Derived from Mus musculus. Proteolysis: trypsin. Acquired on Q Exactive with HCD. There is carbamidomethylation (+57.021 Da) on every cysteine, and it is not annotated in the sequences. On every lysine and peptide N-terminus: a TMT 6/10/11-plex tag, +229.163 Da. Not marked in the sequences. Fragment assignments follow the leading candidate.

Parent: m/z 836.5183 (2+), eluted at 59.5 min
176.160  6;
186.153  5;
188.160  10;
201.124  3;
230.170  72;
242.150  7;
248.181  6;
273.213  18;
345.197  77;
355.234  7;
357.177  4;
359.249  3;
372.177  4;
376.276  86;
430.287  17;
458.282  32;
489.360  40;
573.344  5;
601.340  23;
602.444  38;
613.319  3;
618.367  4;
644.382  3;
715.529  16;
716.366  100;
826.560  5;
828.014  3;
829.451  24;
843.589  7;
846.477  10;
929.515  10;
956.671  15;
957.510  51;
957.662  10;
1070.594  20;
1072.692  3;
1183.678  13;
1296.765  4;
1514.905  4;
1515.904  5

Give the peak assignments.
376.276 [y1 +K]; 489.360 [y2 +I]; 602.444 [y3 +L]; 715.529 [y4 +I]; 843.589 [y5 +Q]; 956.671 [y6 +L]; 345.197 [b1 +D]; 458.282 [b2 +L]; 601.340 [b3 +E[+14.0157]]; 716.366 [b4 +D]; 829.451 [b5 +L]; 957.510 [b6 +Q]; 1070.594 [b7 +I]; 1183.678 [b8 +L]; 1296.765 [b9 +I]; 359.249 [y1-NH3]; 826.560 [y5-NH3]; 430.287 [a2]; 573.344 [a3]; 929.515 [a6]; 828.014 [p-NH3(2+)]; 242.150 [internal LQ]; 355.234 [internal LQI]; 357.177 [internal DLQ]; 372.177 [internal LE[+14.0157]D]; 230.170 [tag ion]

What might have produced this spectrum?
1) DLE[+14.0157]DLQILIK: 90%

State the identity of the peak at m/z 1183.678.
m/z 1183.678 is due to b8, that is, the first 8 residues (DLEDLQIL), charge 1+.

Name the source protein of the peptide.
Aconitate hydratase, mitochondrial (Aco2, Q99KI0), residues 578 to 587.

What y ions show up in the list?
y1, y2, y3, y4, y5 and y6.